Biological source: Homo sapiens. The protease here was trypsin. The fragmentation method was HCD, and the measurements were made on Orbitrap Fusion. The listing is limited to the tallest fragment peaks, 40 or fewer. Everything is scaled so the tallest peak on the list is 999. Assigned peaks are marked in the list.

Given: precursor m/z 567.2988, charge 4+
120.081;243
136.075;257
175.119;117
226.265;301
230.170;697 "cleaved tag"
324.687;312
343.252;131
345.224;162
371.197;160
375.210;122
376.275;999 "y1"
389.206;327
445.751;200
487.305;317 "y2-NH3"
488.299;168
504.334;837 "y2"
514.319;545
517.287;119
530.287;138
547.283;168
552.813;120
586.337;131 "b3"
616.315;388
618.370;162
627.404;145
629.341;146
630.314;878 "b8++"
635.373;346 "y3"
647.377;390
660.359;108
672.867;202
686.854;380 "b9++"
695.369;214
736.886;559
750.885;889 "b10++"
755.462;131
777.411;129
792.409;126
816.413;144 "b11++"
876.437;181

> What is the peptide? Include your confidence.
[TMT6plex]-EVQC[Carbamidomethyl]LRDELQMMQK[TMT6plex] (0.99)

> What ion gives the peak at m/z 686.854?
Assignment for m/z 686.854: b9++, i.e. the first 9 residues (EVQCLRDEL), charge 2+.

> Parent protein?
TRIO and F-actin-binding protein (TRIOBP, Q9H2D6), residues 2299 to 2312.

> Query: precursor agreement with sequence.
Calculated m/z 567.2994 implies an error of -1.1 ppm.

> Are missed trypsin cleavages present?
Cleavage was missed after R6, for a total of 1.